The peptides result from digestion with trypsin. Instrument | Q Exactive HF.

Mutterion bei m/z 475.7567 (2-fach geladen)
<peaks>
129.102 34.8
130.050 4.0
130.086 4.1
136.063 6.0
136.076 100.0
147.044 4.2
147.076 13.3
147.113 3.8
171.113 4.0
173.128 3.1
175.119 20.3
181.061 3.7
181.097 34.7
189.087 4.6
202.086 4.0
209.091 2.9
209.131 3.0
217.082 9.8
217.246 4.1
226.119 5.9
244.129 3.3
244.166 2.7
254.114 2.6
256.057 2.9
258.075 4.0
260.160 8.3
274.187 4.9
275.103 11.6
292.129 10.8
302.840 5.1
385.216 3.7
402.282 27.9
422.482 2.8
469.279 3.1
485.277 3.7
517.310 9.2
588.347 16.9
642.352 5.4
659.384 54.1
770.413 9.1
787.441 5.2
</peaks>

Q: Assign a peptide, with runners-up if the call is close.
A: YQAADKVR, 0.99

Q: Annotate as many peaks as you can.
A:
- 136.076: imm(Y)
- 659.384: y6
- 402.282: y3
- 175.119: y1
- 588.347: y5
- 275.103: b2-NH3
- 292.129: b2
- 517.310: y4
- 770.413: y7-NH3
- 642.352: y6-NH3
- 787.441: y7
- 274.187: y2
- 385.216: y7-H2O²⁺
- 244.129: int DK

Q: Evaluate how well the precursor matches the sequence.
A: The deviation from the calculated m/z of 475.7563 is +0.8 ppm.

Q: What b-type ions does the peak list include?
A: b2.

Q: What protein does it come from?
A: Calcofluor white hypersensitive protein (Aud_003276, A0A8E0QM20, Aspergillus udagawae), residues 101 to 108 (other genes whose proteins hold it: 4).

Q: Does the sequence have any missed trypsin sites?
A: 1: after K6.